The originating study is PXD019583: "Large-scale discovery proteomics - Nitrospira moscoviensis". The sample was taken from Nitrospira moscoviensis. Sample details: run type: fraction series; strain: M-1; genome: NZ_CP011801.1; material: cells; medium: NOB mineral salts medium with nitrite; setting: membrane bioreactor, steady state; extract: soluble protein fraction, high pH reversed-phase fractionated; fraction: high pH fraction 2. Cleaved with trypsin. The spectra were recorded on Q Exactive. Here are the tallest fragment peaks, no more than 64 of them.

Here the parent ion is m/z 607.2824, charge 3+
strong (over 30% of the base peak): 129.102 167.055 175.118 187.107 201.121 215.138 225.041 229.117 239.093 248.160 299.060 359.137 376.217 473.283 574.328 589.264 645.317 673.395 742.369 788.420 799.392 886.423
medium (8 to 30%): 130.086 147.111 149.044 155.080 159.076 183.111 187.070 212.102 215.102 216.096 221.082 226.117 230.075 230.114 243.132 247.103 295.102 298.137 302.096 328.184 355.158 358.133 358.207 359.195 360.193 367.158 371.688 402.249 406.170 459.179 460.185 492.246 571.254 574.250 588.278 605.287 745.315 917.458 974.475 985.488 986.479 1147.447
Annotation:
ion	m/z
y1	175.118
y3	402.249
y4	473.283
y5	574.328
y6	673.395
y7	788.420
y8	917.458
y9	974.475
y17³⁺	588.278
b5²⁺	230.114
b6	574.250
b8	745.315
b12	1147.447
internal GDG	230.075
internal GED	302.096
Proposed sequence: GSTRGDGNTGEDVTANLR
Reliability: 0.90
PTMs: none; Calculated mass: 1818.8456 Da; Mass error: -11.1 ppm; Explained intensity: 24%; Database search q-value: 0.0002; Protein: DNA ligase (ligA, A0A0K2GCN1); Protein positions: 167-184; Species: Nitrospira moscoviensis
Probable second peptide in the scan: LDVSGPPGDQTK (2+), giving y1 147.111, b2 229.117, y2 248.160, b3 328.184, y3 376.217, y6 645.317, y7 742.369, y8 799.392, y9 886.423, y10 985.488